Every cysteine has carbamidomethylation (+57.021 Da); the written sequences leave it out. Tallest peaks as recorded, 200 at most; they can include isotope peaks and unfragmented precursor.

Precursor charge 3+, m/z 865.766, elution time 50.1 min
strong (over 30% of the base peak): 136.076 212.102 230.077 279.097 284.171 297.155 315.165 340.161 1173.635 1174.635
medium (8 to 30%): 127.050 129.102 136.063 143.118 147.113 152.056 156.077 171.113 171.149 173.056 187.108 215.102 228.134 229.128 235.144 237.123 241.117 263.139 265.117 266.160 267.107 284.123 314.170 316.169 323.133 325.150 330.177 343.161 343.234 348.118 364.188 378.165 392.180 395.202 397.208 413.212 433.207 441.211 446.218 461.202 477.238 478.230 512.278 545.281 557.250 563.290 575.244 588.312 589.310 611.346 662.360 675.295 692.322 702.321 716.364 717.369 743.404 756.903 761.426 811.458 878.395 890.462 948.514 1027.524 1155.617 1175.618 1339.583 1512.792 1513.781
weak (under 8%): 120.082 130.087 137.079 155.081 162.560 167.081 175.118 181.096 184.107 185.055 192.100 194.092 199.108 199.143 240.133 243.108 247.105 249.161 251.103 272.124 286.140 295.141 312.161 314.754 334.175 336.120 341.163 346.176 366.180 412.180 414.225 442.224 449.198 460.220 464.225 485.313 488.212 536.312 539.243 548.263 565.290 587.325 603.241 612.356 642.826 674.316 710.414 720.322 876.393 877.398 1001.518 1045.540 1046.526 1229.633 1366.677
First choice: GDGLYDVVYTPNQPGAHTVVVEHK
Probability: 99%
Mods: none
Elemental formula: C116H175N31O37
Calculated mass: 2594.2765 Da
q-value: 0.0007
Protein: Calponin-homology (CH) domain-containing protein (PROFUN_04164, A0A2P6NVT1)
Location: 303-326
Taxon: Planoprotostelium fungivorum
Measured neutral mass: 2594.276 Da
Residues the ladder does not order: G1-D2, D6-V7, V8-T10, P11-Q13, P14-A16
Ions assigned:
147.113: y(1)
284.171: y(2)
413.212: y(3)
512.278: y(4)
611.346: y(5)
710.414: y(6)
811.458: y(7)
948.514: y(8)
1173.635: y(11)
587.325: y(11)^2
1512.792: y(14)
756.903: y(14)^2
1045.540: y(19)^2
173.056: b(2)
230.077: b(3)
343.161: b(4)
720.322: b(7)
129.102: y(1)-18
130.087: y(1)-17
266.160: y(2)-18
395.202: y(3)-18
1155.617: y(11)-18
642.826: y(12)-17^2
325.150: b(4)-18
488.212: b(5)-18
603.241: b(6)-18
702.321: b(7)-18
315.165: a(4)
692.322: a(7)
286.140: int. DGL
314.170: int. DVV
334.175: int. GLY
340.161: int. PNQ
346.176: int. VYT-18
364.188: int. VYT
378.165: int. YDV
392.180: int. LYD
441.211: int. TPNQ
464.225: int. PGAHT
563.290: int. PGAHTV
136.076: immonium Y
137.079: immonium Y+i
316.169: a(4)+i
341.163: int. PNQ+i
1174.635: y(11)+i
Another precursor seems to contribute: GGLYGGPSYCGAPTSQR, 2+, precursor 864.39. Ions: y(1) 175.118, b(3) 228.134, y(5) 588.312, y(7) 716.364, y(8) 876.393

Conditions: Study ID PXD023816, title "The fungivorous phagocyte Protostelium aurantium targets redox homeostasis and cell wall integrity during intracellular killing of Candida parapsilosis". Species in the dataset: Lodderomyces parapsilosis and Planoprotostelium fungivorum. Sample conditions: material: amoeba trophozoite cytoplasmic granules; medium: 2 mM phosphate buffer with Candida parapsilosis as food; extract: 2% acetic acid extract of membrane pellet, 10 kDa concentrated. Protease for the digest: trypsin. Mass spectrometer: Q Exactive HF.